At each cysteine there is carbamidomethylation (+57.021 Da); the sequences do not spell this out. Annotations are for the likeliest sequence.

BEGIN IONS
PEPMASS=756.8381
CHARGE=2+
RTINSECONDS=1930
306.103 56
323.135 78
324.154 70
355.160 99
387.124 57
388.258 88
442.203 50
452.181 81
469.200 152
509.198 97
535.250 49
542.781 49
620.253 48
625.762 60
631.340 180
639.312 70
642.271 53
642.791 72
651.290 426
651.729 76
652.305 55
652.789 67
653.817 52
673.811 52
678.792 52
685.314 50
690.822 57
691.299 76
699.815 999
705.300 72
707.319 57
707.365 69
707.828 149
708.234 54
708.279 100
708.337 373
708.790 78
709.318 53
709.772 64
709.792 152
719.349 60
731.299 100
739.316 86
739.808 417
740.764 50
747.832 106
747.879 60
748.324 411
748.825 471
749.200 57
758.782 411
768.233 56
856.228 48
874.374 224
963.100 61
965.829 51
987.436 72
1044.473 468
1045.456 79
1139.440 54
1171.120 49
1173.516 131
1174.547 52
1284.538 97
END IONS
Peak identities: 323.135 -> b3-NH3; 355.160 -> internal-PQE; 388.258 -> y3; 452.181 -> b4-NH3; 469.200 -> b4; 509.198 -> b5-NH3; 631.340 -> y5; 639.312 -> b6; 642.791 -> y10-NH3^2; 651.290 -> y10^2; 690.822 -> y11-H2O^2; 691.299 -> y11-NH3^2; 699.815 -> y11^2; 747.832 -> precursor-H2O^2; 748.324 -> precursor-NH3^2; 748.825 -> precursor-NH3^2 13C; 874.374 -> y6; 987.436 -> y7; 1044.473 -> y8; 1173.516 -> y9; 1284.538 -> y10-NH3
Sequence: NPQEGLY(+79.97)NELQK
Posterior probability: 0.99
PTMs: phosphorylation on Y7
Precursor error: -2.7 ppm
Bond coverage: 8 of 11
From protein: T-cell surface glycoprotein CD3 zeta chain (CD247, P20963)
Organism: Homo sapiens
Observed mass: 1511.662 Da
Order taken from the database: N8-E9, L10-K12

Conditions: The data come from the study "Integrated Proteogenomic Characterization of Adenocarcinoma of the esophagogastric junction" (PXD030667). The origin of the sample is Homo sapiens. Peptides were produced with trypsin as the protease. The instrument was autoflex.